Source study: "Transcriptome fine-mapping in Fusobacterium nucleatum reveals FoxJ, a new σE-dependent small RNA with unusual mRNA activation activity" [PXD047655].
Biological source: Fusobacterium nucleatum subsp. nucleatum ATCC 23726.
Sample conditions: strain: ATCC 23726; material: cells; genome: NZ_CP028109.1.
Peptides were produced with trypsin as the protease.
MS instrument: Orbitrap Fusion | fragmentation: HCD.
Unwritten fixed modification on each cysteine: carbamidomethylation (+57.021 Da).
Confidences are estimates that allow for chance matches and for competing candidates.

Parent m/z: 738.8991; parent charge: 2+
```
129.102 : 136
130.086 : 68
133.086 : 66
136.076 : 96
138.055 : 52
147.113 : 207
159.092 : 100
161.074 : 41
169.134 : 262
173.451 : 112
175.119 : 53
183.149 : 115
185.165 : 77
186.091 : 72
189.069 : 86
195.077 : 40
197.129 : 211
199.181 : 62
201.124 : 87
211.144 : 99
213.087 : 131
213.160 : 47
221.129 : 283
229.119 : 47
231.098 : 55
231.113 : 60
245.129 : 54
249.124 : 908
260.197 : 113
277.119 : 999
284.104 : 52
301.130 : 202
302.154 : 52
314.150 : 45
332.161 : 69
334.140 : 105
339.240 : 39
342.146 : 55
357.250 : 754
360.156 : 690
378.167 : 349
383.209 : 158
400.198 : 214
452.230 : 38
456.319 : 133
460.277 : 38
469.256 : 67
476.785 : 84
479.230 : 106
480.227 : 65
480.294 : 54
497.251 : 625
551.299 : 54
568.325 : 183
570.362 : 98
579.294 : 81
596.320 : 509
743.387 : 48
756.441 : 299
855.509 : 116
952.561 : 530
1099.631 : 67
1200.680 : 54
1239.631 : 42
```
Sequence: FETFPVWNVPLK
Certainty: 0.99
Next best: none close
PTMs: none; Elemental formula: C74H105N15O17; Mass error: +1.6 ppm; Explained intensity: 77%; Cleavages seen: 10 of 11; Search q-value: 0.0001; Neutral mass: 1475.784 Da; Order not shown by the fragments: F1-E2
Fragment annotation: 129.102 (y_1-H2O+) | 130.086 (y_1-NH3+) | 147.113 (y_1+) | 159.092 (Imm-W) | 169.134 (PV-CO internal) | 183.149 (PL-CO internal) | 197.129 (PV internal) | 211.144 (PL internal) | 213.087 (ET-H2O internal) | 231.098 (ET internal) | 245.129 (FP internal) | 249.124 (a_2+) | 260.197 (y_2+) | 277.119 (b_2+) | 301.130 (WN internal) | 339.240 (y_3-H2O+) | 357.250 (y_3+) | 360.156 (b_3-H2O+) | 378.167 (b_3+) | 383.209 (PVW internal) | 400.198 (VWN internal) | 456.319 (y_4+) | 476.785 (y_8++) | 497.251 (PVWN internal) | 570.362 (y_5+) | 596.320 (PVWNV internal) | 756.441 (y_6+) | 855.509 (y_7+) | 952.561 (y_8+) | 1099.631 (y_9+) | 1200.680 (y_10+)